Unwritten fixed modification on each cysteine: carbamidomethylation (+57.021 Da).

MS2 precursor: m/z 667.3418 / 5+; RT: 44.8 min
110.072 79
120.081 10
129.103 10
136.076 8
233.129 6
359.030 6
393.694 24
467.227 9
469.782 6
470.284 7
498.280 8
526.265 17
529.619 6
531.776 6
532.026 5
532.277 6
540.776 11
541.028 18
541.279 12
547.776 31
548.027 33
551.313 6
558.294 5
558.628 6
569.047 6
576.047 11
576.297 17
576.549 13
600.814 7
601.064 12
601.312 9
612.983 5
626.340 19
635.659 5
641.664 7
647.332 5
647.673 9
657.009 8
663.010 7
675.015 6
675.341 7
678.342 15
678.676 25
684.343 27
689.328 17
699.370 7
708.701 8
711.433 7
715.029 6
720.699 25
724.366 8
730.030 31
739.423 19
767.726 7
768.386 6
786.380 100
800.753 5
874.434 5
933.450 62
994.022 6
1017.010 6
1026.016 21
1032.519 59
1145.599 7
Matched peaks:
y4 526.265
y5 689.328
y6 786.380
y6^2 393.694
y7 933.450
y7^2 467.227
y8 1032.519
y9 1145.599
y14^2 874.434
b4 498.280
b5 626.340
b6 739.423
b8^2 469.782
b9^2 551.313
b14^3 558.294
b16^3 641.664
b17^2 1026.016
b17^3 684.343
b18^3 730.030
b19^3 767.726
b20^3 800.753
b17-H2O^2 1017.010
a4 470.284
a6 711.433
imm(H) 110.072
imm(F) 120.081
imm(Y) 136.076
b14^3+i 558.628
Interpretation: RNINQIKAYISM(ox)HSYSQHIVFPYSYTR [0.99]
Modified residues: oxidation on M12 | Chemical formula: C151H226N42O42S | Calculated mass: 3331.6561 Da | Precursor mass error: +5.0 ppm | Intensity explained: 60% | Protein match: Carboxypeptidase B2 (CPB2, Q96IY4) | Order not shown by the fragments: R1-N4, K7-A8, I10-H13, Y15-S16, S24-R27

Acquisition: The biological source of the sample is Homo sapiens. The proteins underwent trypsin digestion. MS/MS fragmentation: HCD.